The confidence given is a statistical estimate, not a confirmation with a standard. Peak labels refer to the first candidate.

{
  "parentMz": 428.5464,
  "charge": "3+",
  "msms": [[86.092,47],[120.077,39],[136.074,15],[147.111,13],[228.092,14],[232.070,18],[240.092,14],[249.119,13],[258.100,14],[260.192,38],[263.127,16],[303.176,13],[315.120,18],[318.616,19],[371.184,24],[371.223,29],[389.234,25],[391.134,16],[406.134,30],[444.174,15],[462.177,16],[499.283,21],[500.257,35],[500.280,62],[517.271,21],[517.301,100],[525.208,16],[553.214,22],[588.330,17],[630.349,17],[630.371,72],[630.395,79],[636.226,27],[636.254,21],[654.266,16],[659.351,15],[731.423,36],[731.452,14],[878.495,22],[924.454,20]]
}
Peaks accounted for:
* 147.111 = y1
* 260.192 = y2
* 389.234 = y3
* 517.301 = y4
* 630.371 = y5
* 731.423 = y6
* 878.495 = y7
* 406.134 = b4
* 553.214 = b5
* 654.266 = b6
* 371.223 = y3-H2O
* 499.283 = y4-H2O
* 500.280 = y4-NH3
* 228.092 = b3-H2O
* 636.254 = b6-H2O
* 525.208 = a5
* 249.119 = internal FT
* 120.077 = immonium F
Rank 1: SSAC[+57.0215]FTLQELK, very strong
Formula: C55H90N14O19S; Matched intensity: 55%; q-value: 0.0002; Protein match: Ran GTPase-activating protein 1 (RANGAP1, P46060); Taxon: Homo sapiens; Neutral mass: 1282.617 Da; Stretches of unproven order: S1-C4

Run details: Origin (species): Homo sapiens. Conditions of this sample: strain: 201B7 induced pluripotent stem cell line (passage 32); material: cell lysate tryptic digest. Proteolysis: trypsin. Spectra were acquired on TripleTOF 5600.